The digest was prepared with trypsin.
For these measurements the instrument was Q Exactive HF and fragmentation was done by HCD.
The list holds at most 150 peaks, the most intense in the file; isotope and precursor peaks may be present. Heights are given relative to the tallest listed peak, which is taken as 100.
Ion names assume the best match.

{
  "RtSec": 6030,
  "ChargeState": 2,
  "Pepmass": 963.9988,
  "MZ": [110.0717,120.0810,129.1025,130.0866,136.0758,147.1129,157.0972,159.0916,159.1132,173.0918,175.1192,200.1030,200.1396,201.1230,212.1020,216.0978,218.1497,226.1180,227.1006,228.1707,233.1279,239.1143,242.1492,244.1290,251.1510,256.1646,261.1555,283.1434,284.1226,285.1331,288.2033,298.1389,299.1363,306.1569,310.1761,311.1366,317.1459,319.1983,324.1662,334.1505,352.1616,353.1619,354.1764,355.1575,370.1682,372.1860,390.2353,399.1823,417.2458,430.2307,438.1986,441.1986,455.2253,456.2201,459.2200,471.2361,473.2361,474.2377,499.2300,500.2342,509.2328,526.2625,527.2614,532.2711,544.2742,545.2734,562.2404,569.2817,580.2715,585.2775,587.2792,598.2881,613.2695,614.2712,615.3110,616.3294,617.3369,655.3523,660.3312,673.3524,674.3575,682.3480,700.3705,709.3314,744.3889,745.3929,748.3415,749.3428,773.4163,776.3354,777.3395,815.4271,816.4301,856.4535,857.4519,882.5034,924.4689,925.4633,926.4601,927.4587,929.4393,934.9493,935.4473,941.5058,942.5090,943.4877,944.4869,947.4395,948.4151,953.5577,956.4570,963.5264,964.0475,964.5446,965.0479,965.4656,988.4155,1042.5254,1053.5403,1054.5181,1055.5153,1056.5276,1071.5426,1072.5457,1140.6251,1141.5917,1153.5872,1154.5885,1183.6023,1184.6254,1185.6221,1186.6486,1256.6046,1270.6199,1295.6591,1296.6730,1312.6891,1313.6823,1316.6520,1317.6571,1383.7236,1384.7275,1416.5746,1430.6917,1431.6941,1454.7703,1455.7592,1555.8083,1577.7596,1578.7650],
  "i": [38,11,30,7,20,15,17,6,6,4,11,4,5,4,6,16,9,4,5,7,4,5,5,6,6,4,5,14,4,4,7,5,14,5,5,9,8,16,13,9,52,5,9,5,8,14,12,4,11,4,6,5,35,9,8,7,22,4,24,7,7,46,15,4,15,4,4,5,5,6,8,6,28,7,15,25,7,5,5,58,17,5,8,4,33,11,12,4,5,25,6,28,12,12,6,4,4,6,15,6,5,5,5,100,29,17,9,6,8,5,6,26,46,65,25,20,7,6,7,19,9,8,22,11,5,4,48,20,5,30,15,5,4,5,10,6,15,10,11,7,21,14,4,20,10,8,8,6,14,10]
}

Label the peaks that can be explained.
147.1129,y1 +K
218.1497,y2 +A
319.1983,y3 +T
390.2353,y4 +A
616.3294,y6 +PE
673.3524,y7 +G
744.3889,y8 +A
815.4271,y9 +A
943.4877,y10 +Q
1071.5426,y11 +Q
1184.6254,y12 +L
1312.6891,y13 +Q
1383.7236,y14 +A
1454.7703,y15 +A
1555.8083,y16 +T
157.0972,b1 +[Carbamyl]-L
244.1290,b2 +S
372.1860,b3 +Q
473.2361,b4 +T
544.2742,b5 +A
615.3110,b6 +A
856.4535,b8 +QL
1183.6023,b11 +QQA
130.0866,y1-NH3
200.1396,y2-H2O
201.1230,y2-NH3
926.4601,y10-NH3
1053.5403,y11-H2O
1054.5181,y11-NH3
1295.6591,y13-NH3
226.1180,b2-H2O
354.1764,b3-H2O
355.1575,b3-NH3
455.2253,b4-H2O
526.2625,b5-H2O
598.2881,b6-NH3
129.1025,a1
173.0918,int. TA
200.1030,int. AQ
216.0978,int. SQ
227.1006,int. PE
242.1492,int. QL
284.1226,int. GPE
298.1389,int. PEA
299.1363,int. SQT-H2O
317.1459,int. SQT
474.2377,b4 isotope
527.2614,b5-H2O isotope
545.2734,b5 isotope
617.3369,y6 isotope
674.3575,y7 isotope
745.3929,y8 isotope
816.4301,y9 isotope
857.4519,b8 isotope
927.4587,y10-NH3 isotope
944.4869,y10 isotope
1055.5153,y11-NH3 isotope
1056.5276,y11-NH3 2nd isotope
1072.5457,y11 isotope
1185.6221,y12 isotope
1296.6730,y13-NH3 isotope
1313.6823,y13 isotope
1384.7275,y14 isotope

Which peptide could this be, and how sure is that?
[Carbamyl]-LSQTAAQLQQAAGPEATAK
Confidence in the match: 0.90
Runners-up: none in contention

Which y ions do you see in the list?
y1, y2, y3, y4, y6, y7, y8, y9, y10, y11, y12, y13, y14, y15 and y16.

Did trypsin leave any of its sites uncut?
No missed sites.

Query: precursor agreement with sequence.
Since the calculated m/z is 963.9976, the error works out to +1.2 ppm.